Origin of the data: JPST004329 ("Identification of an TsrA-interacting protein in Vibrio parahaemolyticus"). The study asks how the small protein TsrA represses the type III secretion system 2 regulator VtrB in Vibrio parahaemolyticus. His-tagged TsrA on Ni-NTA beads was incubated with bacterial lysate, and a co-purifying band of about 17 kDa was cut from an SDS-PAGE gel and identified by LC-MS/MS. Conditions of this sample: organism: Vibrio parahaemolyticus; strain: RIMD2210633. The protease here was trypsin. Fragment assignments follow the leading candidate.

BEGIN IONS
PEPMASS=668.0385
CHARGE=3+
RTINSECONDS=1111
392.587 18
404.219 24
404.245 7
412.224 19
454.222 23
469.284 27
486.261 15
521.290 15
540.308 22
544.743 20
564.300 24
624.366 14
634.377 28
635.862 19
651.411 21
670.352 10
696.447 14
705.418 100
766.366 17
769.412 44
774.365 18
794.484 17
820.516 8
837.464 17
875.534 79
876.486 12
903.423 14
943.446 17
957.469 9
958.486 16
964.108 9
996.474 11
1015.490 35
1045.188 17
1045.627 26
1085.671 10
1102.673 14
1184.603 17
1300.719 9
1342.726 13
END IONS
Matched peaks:
404.219,y4-H2O
486.261,b4
521.290,y5
564.300,b11++
634.377,y6
670.352,b6
705.418,y7
769.412,b7
875.534,y9
957.469,b9
996.474,b10-H2O
1045.627,y11
1184.603,b12
Assignment: KDELPSVMGGLGIAIVSTSK, probability 90%
PTMs: none; Precursor error: +6.0 ppm; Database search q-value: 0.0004